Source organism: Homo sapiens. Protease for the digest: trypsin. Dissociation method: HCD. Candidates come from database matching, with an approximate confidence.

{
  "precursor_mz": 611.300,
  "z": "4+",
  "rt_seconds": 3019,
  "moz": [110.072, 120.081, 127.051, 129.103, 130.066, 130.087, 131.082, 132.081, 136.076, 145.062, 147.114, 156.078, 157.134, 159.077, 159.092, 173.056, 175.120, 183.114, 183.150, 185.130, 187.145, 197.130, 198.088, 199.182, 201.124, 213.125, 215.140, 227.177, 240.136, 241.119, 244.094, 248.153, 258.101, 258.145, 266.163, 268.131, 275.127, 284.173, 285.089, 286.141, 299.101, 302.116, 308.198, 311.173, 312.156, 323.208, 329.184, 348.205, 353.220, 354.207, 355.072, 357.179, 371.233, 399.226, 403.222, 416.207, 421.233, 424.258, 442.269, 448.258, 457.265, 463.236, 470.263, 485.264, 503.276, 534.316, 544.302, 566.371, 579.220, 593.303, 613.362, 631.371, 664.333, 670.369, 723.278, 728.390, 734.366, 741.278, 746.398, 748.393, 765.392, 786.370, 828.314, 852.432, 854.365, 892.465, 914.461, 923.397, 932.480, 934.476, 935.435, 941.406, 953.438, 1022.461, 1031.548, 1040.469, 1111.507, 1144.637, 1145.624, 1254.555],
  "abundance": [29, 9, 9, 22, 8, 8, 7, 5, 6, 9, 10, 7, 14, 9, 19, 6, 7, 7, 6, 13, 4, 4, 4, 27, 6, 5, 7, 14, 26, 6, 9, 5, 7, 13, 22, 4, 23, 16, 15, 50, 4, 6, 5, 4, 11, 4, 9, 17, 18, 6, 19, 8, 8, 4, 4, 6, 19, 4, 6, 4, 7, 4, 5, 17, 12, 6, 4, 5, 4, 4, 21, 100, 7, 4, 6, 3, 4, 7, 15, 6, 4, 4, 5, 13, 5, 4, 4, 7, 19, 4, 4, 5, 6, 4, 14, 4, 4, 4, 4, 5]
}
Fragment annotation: immonium H 110.072 | y1-H2O 129.103 | y1-NH3 130.087 | a2 145.062 | y1 147.114 | immonium W 159.092 | b2 173.056 | a3 258.145 | y2-H2O 266.163 | b3-H2O 268.131 | y2 284.173 | b3 286.141 | int(LASG) 329.184 | int(PLH) 348.205 | a4 371.233 | b4 399.226 | y3-H2O 403.222 | y3 421.233 | a5 442.269 | int(DPLH) 463.236 | b5 470.263 | int(PLHH) 485.264 | y4 534.316 | y5 631.371 | y6-H2O 728.390 | y6 746.398 | y7-H2O 914.461 | y7 932.480 | y8 1031.548 | y9 1144.637
Possible peptides:
- GDLLASGSDDQ[+0.9840]HTIVWDPLHHK [95%]
PTMs: deamidation on Q11; Monoisotopic mass: 2441.1612 Da; Matched intensity: 46%; Protein match: WD and tetratricopeptide repeats protein 1 (WDTC1, Q8N5D0); Position in protein: 59-80; Species: Homo sapiens; Measured neutral mass: 2441.171 Da; Residues the ladder does not order: G1-D2, S6-T13